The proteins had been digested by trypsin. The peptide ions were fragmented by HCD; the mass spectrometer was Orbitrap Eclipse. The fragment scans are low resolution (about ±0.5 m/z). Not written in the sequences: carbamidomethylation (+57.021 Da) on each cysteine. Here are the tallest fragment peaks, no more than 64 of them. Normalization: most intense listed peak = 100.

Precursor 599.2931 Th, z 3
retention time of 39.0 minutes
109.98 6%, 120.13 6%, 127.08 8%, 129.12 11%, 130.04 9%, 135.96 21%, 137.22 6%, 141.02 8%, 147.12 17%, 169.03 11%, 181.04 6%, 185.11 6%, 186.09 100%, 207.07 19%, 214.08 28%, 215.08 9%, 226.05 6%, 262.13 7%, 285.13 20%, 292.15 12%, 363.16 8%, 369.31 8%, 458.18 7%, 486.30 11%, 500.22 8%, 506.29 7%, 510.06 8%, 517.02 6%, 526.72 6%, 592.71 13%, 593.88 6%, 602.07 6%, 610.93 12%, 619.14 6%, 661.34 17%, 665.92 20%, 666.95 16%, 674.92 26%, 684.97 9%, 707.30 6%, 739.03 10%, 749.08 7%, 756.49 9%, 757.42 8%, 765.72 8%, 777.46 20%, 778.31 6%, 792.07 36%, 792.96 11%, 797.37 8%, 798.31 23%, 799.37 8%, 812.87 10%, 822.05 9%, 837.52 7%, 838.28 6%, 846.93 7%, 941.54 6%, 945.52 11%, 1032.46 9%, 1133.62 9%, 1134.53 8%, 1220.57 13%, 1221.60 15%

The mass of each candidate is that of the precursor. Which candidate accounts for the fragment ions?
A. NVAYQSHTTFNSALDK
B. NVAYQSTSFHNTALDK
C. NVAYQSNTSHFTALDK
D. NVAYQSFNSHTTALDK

B = NVAYQSTSFHNTALDK. Matched b and y ions stand at 10 for A, 15 for B, 12 for C and 10 for D.

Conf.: almost certain
Marked peaks: 147.12 [y(1) +K]; 262.13 [y(2) +D]; 661.34 [y(6)]; 798.31 [y(7) +H]; 945.52 [y(8) +F]; 1032.46 [y(9) +S]; 517.02 [y(9)++]; 1133.62 [y(10) +T]; 1220.57 [y(11) +S]; 610.93 [y(11)++]; 674.92 [y(12)++ +Q]; 756.49 [y(13)++ +Y]; 792.07 [y(14)++ +A]; 214.08 [b(2) +NV]; 285.13 [b(3) +A]; 500.22 [b(9)++]; 129.12 [y(1)-H2O]; 665.92 [y(12)-H2O++]; 186.09 [a(2)]; 109.98 [H immonium]; 120.13 [F immonium]; 135.96 [Y immonium]; 799.37 [y(7) M+1]; 1134.53 [y(10) M+1]